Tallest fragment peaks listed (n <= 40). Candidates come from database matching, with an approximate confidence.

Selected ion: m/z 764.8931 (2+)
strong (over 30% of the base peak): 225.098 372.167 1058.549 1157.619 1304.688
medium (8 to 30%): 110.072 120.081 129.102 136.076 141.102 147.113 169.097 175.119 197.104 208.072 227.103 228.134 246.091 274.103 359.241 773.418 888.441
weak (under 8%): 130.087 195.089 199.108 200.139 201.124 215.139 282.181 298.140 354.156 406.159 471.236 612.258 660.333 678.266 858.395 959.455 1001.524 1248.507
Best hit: SHFVGLDIGEDAIR [high, 99%]
Mods: none | Elemental formula: C67H105N19O22 | Error: +2.3 ppm | Bond coverage: 9 of 13 | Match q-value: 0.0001 | Protein: Methyltransferase domain-containing protein (rips-1, O01593) | Measured neutral mass: 1527.772 Da | Stretches of unproven order: S1-H2, G9-D11, A12-I13
Explained peaks: imm(H) at 110.07; imm(F) at 120.08; y1 at 175.12; a2 at 197.10; b2 at 225.10; b3-H2O at 354.16; y3 at 359.24; b3 at 372.17; b4 at 471.24; y6 at 660.33; y7 at 773.42; y8 at 888.44; y9 at 1001.52; y10 at 1058.55; y11 at 1157.62; y12 at 1304.69

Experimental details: Species listed for the study: Caenorhabditis elegans and Homo sapiens. Protease: trypsin. Mass spectrometer Q Exactive HF, fragmentation HCD.